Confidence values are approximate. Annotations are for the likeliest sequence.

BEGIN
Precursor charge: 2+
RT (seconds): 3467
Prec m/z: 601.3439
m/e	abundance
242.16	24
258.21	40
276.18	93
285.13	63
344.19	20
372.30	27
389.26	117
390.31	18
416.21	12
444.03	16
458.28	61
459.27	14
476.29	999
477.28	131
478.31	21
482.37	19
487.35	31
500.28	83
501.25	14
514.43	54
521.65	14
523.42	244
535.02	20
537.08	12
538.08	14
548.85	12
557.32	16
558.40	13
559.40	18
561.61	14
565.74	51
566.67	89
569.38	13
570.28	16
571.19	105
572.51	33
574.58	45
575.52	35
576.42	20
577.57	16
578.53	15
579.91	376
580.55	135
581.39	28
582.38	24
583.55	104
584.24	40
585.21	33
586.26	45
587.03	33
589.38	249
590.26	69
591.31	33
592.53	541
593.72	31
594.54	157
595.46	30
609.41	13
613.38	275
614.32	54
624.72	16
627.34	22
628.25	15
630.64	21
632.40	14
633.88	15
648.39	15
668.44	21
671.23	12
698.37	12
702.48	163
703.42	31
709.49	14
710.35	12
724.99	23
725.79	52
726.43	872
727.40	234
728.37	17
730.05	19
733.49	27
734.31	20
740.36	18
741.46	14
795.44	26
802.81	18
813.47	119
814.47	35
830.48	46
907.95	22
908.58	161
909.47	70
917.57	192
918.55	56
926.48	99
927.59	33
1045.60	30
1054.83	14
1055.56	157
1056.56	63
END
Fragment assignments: 476.29 y(4) | 726.43 b(6) | 592.53 parent-H2O²⁺ | 613.38 b(5) | 589.38 y(5) | 523.42 y(9)²⁺ | 727.40 b(6) 13C | 917.57 y(8) | 702.48 y(6) | 908.58 b(8)-H2O | 1055.56 b(9) | 477.28 y(4) 13C | 813.47 b(7) | 389.26 y(3) | 926.48 b(8) | 276.18 y(2) | 500.28 b(4) | 590.26 y(5) 13C | 285.13 b(2) | 1056.56 b(9) 13C | 458.28 y(4)-H2O | 918.55 y(8) 13C | 614.32 b(5) 13C | 830.48 y(7) | 258.21 y(2)-H2O | 814.47 b(7) 13C | 927.59 b(8) 13C | 703.42 y(6) 13C | 1045.60 y(9) | 795.44 b(7)-H2O | 390.31 y(3) 13C | 501.25 b(4) 13C
Top candidate: [+43.0058]-LQSQLLSIEK (likely, 80%); else [+43.0058]-LQSQLLSLEK (unlikely, 10%)
Leucine and isoleucine cannot be told apart here.
Measured neutral mass: 1200.673 Da

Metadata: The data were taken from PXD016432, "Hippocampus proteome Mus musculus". The sample was taken from Mus musculus. The sample was digested using trypsin. Fragmentation: CID; instrument: Orbitrap Fusion ETD. Fragment tolerance: 0.5 m/z.